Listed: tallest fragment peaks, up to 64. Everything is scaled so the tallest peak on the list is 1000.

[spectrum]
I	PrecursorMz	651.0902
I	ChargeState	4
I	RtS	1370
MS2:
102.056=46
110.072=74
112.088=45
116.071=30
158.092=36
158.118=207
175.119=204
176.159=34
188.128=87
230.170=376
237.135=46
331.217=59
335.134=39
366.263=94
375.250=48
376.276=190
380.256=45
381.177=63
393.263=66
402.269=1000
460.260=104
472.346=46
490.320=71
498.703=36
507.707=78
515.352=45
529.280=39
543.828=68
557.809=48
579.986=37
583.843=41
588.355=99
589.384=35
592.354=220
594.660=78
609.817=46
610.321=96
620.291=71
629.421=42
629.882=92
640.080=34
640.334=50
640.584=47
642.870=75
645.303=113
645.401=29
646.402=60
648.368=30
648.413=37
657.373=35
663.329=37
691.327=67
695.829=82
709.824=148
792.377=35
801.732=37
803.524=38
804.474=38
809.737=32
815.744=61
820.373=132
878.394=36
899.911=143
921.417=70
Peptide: (+229.16)-TEC(+57.02)AETPRDEPPADGTLK(+229.16)R (0.99)
Mods: a TMT 6/10/11-plex tag on the N-terminus, carbamidomethylation on C3 and a TMT 6/10/11-plex tag on K18
Formula: C103[13C]8H183N29[15N]2O38S
Calculated mass: 2600.3270 Da
Precursor error: +1.8 ppm
Intensity explained: 60%
Protein match: Serine/threonine-protein phosphatase 5 (Ppp5c, Q60676)
Residues: 9-27
Taxon: Mus musculus
Residues the ladder does not order: P7-D9, P12-D14, G15-K18
Peak assignments:
y1: 175.119
y5: 803.524
y5^2+: 402.269
y8^2+: 543.828
y9^2+: 592.354
y14^3+: 594.660
b1: 331.217
b2: 460.260
b3: 620.291
b4: 691.327
b5: 820.373
b6: 921.417
b9^2+: 645.303
b10^2+: 709.824
b14^2+: 899.911
b18^3+: 809.737
y1-17: 158.092
y2-17: 515.352
y5-18^2+: 393.263
y9-17^2+: 583.843
y10-17^2+: 648.368
a4: 663.329
a5: 792.377
internal PPAD: 381.177
internal GTLK(+229.16): 629.421
imm(E): 102.056
imm(R-17): 112.088
intact tag: 230.170

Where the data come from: Source species: Mus musculus. Experimental condition: strain: C57BL/6 background; material: tibialis anterior muscle; health: mixed: healthy and Duchenne muscular dystrophy models; time: 80 weeks of age; multiplexed genotypes: wild type, mdx, mdx52 (3 mice each); fraction: IEF fraction 46. Digested with trypsin. Recorded with HCD fragmentation (instrument: Q Exactive).